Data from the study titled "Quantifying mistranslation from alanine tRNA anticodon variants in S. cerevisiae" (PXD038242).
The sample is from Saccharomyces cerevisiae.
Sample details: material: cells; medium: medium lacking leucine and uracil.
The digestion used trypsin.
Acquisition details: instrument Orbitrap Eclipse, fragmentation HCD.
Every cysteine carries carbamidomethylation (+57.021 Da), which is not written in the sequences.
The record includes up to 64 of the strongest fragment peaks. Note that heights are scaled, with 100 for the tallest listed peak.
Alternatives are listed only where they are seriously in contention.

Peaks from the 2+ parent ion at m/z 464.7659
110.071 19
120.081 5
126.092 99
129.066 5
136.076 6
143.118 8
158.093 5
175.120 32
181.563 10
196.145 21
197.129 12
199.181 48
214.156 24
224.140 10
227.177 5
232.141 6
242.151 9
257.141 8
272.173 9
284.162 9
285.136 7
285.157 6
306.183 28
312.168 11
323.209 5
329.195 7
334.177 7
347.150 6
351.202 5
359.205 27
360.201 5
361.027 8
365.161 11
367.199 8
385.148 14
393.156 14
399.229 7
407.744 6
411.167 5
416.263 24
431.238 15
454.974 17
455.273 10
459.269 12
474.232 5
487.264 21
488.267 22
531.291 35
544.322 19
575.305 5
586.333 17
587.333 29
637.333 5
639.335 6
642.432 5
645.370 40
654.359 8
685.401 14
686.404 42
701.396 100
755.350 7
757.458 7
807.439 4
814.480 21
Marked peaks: {"y1 +R": 175.120, "y2 +G": 232.141, "y3 +Q": 360.201, "y4 +A": 431.238, "y5 +L": 544.322, "y6 +T": 645.370, "b2 +(+42.01)-AK(+42.01)": 284.162, "y1-NH3": 158.093, "b3-H2O": 367.199, "imm(K(ac)-NH3)": 126.092, "imm(K(ac))": 143.118}
Peptide call: (+42.01)-AK(+42.01)TLAQGR
How sure: probable, 90%
Other candidates: -
Modifications: acetylation on the N-terminus and acetylation on K2; Molecular formula: C39H69N13O13; Monoisotopic mass: 927.5138 Da; Bond coverage: 6 of 7; Protein's organism: Saccharomyces cerevisiae